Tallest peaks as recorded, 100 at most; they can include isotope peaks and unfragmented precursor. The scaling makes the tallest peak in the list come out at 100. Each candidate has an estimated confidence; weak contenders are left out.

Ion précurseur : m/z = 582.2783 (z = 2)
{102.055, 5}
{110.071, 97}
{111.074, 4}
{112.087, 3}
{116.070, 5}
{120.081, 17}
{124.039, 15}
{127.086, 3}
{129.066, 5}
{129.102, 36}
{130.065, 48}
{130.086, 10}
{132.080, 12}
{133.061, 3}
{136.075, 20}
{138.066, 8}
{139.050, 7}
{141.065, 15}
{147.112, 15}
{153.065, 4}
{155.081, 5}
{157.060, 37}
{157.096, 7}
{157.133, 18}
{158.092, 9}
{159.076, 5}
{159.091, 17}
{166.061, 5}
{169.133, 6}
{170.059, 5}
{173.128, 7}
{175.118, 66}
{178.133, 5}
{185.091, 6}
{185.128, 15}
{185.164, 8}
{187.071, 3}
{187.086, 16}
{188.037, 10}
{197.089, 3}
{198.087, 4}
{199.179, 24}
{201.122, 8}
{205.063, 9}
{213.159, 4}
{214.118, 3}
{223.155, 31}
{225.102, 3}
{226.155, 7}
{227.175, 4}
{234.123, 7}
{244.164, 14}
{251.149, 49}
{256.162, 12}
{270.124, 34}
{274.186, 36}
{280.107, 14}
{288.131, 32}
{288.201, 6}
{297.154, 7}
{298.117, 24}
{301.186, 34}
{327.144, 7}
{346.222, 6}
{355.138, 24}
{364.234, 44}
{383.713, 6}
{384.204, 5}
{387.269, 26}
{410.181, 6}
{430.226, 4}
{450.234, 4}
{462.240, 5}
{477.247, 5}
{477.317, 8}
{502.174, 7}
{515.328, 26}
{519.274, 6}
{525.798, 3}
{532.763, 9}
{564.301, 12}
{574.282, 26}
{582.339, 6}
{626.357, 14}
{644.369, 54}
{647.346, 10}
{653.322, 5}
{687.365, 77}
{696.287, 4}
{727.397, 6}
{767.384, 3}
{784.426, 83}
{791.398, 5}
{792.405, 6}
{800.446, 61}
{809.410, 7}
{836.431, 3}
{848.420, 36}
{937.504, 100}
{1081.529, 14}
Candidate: EWGM(ox)EQIVR
Chance of being right: 99%
Molecular formula: C50H78N14O16S | Calculated monoisotopic mass: 1162.5441 Da | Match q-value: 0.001 | Precursor neutral mass: 1162.542 Da
Peak identities: 102.055 a(1), 112.087 immonium R-NH3, 158.092 y(1)-NH3, 159.091 immonium W, 175.118 y(1), 274.186 y(2), 288.131 a(2), 298.117 b(2)-H2O, 355.138 b(3)-H2O, 387.269 y(3), 502.174 b(4)-H2O, 515.328 y(4), 626.357 y(5)-H2O, 644.369 y(5), 784.426 y(7)-CH4SO, 791.398 y(6), 848.420 y(7)

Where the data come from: The sample was digested using trypsin. Data acquired on Q Exactive. These are deconvoluted peaks, so an ion of higher charge, the precursor included, can appear at its 1+ m/z.